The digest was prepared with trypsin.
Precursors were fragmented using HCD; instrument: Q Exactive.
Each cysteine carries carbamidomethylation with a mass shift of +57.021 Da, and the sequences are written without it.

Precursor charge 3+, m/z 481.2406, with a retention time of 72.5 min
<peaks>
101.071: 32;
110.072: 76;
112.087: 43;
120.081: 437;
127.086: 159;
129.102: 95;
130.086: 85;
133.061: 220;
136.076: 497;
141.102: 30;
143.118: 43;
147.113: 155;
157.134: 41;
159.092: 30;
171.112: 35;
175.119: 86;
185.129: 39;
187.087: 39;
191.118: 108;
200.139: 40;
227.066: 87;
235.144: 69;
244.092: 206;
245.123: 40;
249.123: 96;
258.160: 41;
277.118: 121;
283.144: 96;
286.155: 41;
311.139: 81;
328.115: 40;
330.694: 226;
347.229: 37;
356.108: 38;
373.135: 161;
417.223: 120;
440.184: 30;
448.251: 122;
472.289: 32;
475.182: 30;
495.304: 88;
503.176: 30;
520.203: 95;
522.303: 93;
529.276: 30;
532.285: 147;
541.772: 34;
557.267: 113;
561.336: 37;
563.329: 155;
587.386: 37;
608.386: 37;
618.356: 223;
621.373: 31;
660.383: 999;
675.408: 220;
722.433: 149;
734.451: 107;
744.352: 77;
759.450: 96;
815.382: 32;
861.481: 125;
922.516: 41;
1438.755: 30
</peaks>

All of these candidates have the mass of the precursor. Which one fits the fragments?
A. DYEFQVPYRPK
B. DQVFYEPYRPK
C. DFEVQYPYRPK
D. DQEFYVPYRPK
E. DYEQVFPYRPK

D

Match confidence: 0.90
Fragment ions:
147.11  y1
563.33  y4
660.38  y5
330.69  y5^2+
759.45  y6
922.52  y7
244.09  b2
373.14  b3
520.20  b4
129.10  y1-H2O
130.09  y1-NH3
227.07  b2-NH3
356.11  b3-NH3
503.18  b4-NH3
249.12  internal-EF-CO
277.12  internal-EF
283.14  internal-FY-CO
311.14  internal-FY
417.22  internal-PYR
440.18  internal-EFY
101.07  imm. Q
112.09  imm. R-NH3
120.08  imm. F
136.08  imm. Y